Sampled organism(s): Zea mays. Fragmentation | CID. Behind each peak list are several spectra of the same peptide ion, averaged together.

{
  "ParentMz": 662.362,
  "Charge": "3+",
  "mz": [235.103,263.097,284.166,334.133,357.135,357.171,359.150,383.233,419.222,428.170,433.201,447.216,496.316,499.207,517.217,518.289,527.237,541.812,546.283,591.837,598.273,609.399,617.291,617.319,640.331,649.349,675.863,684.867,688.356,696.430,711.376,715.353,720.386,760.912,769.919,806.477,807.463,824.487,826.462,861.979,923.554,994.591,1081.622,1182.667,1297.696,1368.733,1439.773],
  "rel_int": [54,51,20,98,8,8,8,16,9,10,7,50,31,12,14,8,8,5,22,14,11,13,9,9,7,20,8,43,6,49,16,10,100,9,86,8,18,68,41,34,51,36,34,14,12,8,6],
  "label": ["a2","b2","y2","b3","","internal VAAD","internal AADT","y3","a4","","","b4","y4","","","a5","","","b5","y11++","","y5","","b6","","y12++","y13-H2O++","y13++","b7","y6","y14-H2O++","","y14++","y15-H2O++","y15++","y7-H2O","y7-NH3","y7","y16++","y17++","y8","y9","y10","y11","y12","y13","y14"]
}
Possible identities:
* DFALVAADTSAVQSILVHK (0.99)
Chemical formula: C89H145N23O28
Calculated monoisotopic mass: 1984.0629 Da
Matched intensity: 92%
Backbone bonds with an ion: 16 of 18
Order not fixed by the main ion series: D1-F2, H18-K19